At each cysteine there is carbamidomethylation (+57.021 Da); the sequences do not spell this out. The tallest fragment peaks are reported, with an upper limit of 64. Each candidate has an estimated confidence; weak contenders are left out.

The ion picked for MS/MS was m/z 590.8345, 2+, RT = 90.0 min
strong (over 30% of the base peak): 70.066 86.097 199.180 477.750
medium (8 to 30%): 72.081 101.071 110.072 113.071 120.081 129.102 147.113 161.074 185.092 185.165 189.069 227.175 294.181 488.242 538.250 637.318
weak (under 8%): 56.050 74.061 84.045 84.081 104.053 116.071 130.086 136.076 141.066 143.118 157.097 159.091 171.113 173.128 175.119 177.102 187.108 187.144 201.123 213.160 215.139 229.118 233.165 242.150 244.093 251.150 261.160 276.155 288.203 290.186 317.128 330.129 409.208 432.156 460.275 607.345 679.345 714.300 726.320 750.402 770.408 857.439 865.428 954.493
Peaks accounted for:
86.097	immonium L/I
199.180	a2
477.750	y8(2+)
70.066	immonium P
227.175	b2
147.113	y1
129.102	y1-18
120.081	immonium F
185.092	int PS
136.076	immonium Y
84.045	immonium E-18
770.408	y6
157.097	int PS-28
954.493	y8
84.081	immonium K-17
130.086	y1-17
857.439	y7
460.275	y4
607.345	y5
679.345	int PSYFAL
276.155	y2
Peptide call: LIPSYFALEK, probability 0.99
Formula: C58H89N11O15; Monoisotopic mass: 1179.6540 Da; Matched intensity: 58%; Bond coverage: 7 of 9; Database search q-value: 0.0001; Protein match: Tryptophan aminotransferase (CNAG_05820, J9VU48); Species: Cryptococcus neoformans

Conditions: Material from Cryptococcus neoformans VNI was analysed. Recorded for this sample: strain: clinical isolate 2807 (VNI); material: cytoplasmic protein extract of yeast cells; medium: minimal medium. The proteins were cleaved with trypsin. Run on Q Exactive HF.